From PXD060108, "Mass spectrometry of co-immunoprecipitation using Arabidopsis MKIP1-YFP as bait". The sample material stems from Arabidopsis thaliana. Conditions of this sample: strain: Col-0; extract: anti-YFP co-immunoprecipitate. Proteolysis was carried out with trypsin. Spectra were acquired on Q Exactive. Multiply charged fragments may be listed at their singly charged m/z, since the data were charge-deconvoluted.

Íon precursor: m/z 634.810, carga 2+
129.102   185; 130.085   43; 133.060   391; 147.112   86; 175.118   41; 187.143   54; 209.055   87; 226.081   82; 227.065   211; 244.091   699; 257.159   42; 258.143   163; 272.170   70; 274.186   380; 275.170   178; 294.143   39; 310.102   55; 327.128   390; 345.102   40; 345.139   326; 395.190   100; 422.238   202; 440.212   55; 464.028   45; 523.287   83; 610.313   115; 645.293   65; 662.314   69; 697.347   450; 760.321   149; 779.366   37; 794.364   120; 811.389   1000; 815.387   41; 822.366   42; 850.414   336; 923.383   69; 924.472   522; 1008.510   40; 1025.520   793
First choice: DQTLNSSTFQK [0.99]
Formula: C53H85N15O21
Cleavages seen: 9 of 10
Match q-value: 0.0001
Precursor neutral mass: 1267.605 Da
Identified fragments: y1-H2O 129.102, y1-NH3 130.085, y1 147.112, b2-H2O 226.081, b2-NH3 227.065, b2 244.091, y2-H2O 257.159, y2-NH3 258.143, y2 275.170, b3-H2O 327.128, b3 345.139, y3 422.238, b4-H2O 440.212, y4 523.287, y5 610.313, y6 697.347, y7-NH3 794.364, y7 811.389, y8 924.472, y9 1025.520